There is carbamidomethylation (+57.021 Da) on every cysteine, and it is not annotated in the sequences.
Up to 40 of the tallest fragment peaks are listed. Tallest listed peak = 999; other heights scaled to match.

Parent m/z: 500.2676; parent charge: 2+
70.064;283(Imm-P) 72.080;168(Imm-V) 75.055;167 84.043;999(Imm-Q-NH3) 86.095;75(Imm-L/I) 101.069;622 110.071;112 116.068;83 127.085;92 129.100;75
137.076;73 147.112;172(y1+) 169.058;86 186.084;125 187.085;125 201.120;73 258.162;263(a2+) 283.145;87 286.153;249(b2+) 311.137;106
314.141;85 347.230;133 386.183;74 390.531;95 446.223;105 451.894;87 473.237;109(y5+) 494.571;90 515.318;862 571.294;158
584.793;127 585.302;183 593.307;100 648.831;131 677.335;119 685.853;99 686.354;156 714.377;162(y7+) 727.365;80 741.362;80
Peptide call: VWIQPGDGK
Conf.: 0.90
Chemical formula: C46H70N12O13; Theoretical neutral mass: 998.5185 Da; Precursor error: +2.1 ppm; Matched intensity: 35%; Cleavages seen: 3 of 8; Neutral mass: 998.521 Da; Residues the ladder does not order: V1-W2, I3-Q4, P5-G8

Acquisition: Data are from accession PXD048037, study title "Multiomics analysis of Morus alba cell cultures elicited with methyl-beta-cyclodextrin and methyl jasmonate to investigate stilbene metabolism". Taxonomy: Morus alba. Recorded for this sample: material: suspension culture cells; extract: total protein, phenol extraction, tryptic digest. Proteins were proteolysed with trypsin. How were the spectra acquired? On 6550 iFunnel Q-TOF LC/MS, using CID.